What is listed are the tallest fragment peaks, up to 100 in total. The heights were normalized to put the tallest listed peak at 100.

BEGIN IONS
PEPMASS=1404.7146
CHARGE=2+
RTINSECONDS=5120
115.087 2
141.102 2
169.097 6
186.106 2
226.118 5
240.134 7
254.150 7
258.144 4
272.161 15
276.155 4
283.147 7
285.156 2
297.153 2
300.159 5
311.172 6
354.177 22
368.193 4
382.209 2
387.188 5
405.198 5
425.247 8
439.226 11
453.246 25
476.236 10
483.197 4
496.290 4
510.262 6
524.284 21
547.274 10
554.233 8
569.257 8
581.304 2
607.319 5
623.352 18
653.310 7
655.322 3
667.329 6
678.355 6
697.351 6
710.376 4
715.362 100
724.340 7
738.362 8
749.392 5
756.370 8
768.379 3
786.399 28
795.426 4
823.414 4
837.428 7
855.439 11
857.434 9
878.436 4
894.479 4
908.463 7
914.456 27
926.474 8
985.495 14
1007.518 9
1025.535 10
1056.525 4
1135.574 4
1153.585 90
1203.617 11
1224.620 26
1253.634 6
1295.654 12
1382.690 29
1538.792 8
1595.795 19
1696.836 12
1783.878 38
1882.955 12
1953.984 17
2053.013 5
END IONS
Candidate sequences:
- LASMPAGGAVAVSTGGVSAAPAAGAAPAAAEEK - almost certain
Modifications: none
Chemical formula: C119H198N34O42S
Calculated mass: 2807.4124 Da
Intensity explained: 81%
Bonds covered: 23 of 32
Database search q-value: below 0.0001
Protein: Large ribosomal subunit protein P2 (RPLP2, A0A1D5PMT8)
Measured neutral mass: 2807.415 Da
Order not fixed by the main ion series: L1-S3, P5-A9, G16-V17, P27-A28, E32-K33
Annotated peaks:
ion	m/z
y7	715.36
y13	1153.59
y21	1783.88
y16	1382.69
y8	786.40
y10	914.46
y14	1224.62
internal-PAGGAV	453.25
internal-PAGGA	354.18
y19	1595.80
y23	1953.98
b3	272.16
y11	985.50
y20	1696.84
y22	1882.96
y15	1295.65
y29^2	1203.62
b10	855.44
internal-PAAGAA	439.23
y4	476.24
y5	547.27
b12	1025.54
y9	857.43
internal-PAAAEE	569.26
b11	926.47
b9-H2O	738.36
y18	1538.79
b9	756.37
b3-H2O	254.15
b10-H2O	837.43
b11-H2O	908.46
internal-AAP	240.13
internal-AAPA	311.17
internal-PA	169.10
y7-H2O	697.35
b8-H2O	667.33
y3-H2O	387.19
y3	405.20
internal-PAG	226.12
y2-H2O	258.14
y13-H2O	1135.57
internal-PAAGA	368.19
y2	276.16
y12	1056.53
internal-PA-CO	141.10
internal-PAAG	297.15
internal-GGAV	285.16

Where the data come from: The sample originates from Gallus gallus. Spleen homogenized in SDS buffer, FASP digestion with trypsin/LysC after TCEP reduction and MMTS alkylation; nanoAcquity UPLC RP-18 160 min gradient, Q Exactive, data-dependent top-12 MS/MS, label-free quantification. Experimental condition: strain: specific-pathogen-free White Leghorn; material: spleen; time: 4 days post-infection. Proteins were cut into peptides with trypsin. The instrument was Q Exactive.